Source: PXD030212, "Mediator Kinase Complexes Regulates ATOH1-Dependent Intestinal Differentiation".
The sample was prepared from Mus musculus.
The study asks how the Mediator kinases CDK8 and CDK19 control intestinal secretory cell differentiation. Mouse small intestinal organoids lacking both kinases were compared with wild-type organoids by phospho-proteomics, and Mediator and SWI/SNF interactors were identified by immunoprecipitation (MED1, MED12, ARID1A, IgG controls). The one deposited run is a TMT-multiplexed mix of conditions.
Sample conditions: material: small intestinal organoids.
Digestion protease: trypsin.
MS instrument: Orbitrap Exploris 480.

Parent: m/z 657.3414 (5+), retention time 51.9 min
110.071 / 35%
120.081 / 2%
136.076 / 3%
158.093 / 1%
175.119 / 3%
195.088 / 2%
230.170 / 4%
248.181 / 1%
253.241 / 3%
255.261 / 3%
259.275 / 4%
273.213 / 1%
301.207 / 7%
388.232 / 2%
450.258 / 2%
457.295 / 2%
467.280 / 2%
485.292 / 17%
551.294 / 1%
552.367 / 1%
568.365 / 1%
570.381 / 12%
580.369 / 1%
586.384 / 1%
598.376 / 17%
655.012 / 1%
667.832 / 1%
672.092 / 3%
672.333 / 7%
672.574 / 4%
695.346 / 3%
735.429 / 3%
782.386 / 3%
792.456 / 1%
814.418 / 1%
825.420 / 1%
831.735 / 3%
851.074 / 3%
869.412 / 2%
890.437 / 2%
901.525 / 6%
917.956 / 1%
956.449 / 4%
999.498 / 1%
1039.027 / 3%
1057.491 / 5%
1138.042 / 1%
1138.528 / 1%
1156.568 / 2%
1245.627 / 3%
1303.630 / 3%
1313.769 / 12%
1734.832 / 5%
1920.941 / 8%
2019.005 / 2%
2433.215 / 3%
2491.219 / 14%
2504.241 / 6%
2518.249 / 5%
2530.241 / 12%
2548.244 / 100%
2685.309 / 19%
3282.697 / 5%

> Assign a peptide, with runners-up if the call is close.
[TMT6plex]-APSIHGGSGGRGVSVSSTRFVTSSSGSYGGVR (secure)

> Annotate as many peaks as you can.
110.071: immonium H, 120.081: immonium F, 136.076: immonium Y, 158.093: y1-NH3, 175.119: y1, 195.088: int HG, 230.170: whole tag, 273.213: a1, 301.207: b1, 388.232: y4, 457.295: a3, 467.280: b3-H2O, 485.292: b3, 551.294: y5, 570.381: a4, 580.369: b4-H2O, 598.376: b4, 695.346: y7, 735.429: b5, 782.386: y8, 792.456: b6, 869.412: y9, 956.449: y10, 1039.027: y21^2+, 1057.491: y11, 1156.568: y12, 1303.630: y13, 1734.832: y17, 1920.941: y19, 2491.219: y26, 2530.241: y27-H2O, 2548.244: y27, 2685.309: y28, 3282.697: precursor

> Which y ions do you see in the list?
y1, y4, y5, y7, y8, y9, y10, y11, y12, y13, y17, y19, y21, y26, y27 and y28.

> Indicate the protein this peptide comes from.
Keratin, type I cytoskeletal 19 (Krt19, P19001), residues 33 to 64.